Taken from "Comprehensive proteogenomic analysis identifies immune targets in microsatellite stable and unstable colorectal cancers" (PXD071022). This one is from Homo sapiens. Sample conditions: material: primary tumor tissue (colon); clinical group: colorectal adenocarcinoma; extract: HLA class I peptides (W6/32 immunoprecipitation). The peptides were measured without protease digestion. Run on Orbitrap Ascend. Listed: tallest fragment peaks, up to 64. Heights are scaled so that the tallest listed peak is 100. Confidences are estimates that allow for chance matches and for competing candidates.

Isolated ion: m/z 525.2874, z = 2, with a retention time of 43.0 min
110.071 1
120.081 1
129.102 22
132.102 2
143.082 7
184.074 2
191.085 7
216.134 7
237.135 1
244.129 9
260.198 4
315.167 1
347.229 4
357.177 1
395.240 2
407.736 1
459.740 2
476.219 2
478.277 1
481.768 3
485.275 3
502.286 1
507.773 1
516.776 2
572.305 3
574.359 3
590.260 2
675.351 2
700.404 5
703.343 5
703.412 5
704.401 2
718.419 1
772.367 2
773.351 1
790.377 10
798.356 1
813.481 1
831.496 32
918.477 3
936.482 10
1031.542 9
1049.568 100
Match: SMKENISKL
ID confidence: almost certain, 99%
Monoisotopic mass: 1048.5587 Da
Precursor error: +1.5 ppm
Share of listed intensity explained: 68%
Cleavages seen: 7 of 8
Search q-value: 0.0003
Protein match: Enhancer of mRNA-decapping protein 4 (EDC4, Q6P2E9)
Protein positions: 1080-1088
Species: Homo sapiens
Order not shown by the fragments: K3-E4
Peak labels:
| m/z | ion |
|---|---|
| 132.102 | y1 |
| 260.198 | y2 |
| 347.229 | y3 |
| 574.359 | y5 |
| 831.496 | y7 |
| 481.768 | y8 2+ |
| 476.219 | b4 |
| 590.260 | b5 |
| 703.343 | b6 |
| 790.377 | b7 |
| 918.477 | b8 |
| 459.740 | b8 2+ |
| 813.481 | y7-H2O |
| 407.736 | y7-NH3 2+ |
| 772.367 | b7-H2O |
| 773.351 | b7-NH3 |
| 191.085 | a2 |
| 675.351 | a6 |
| 516.776 | parent-NH3 2+ |
| 1049.568 | parent |
| 315.167 | NIS internal |
| 357.177 | ENI internal |
| 485.275 | KENI internal |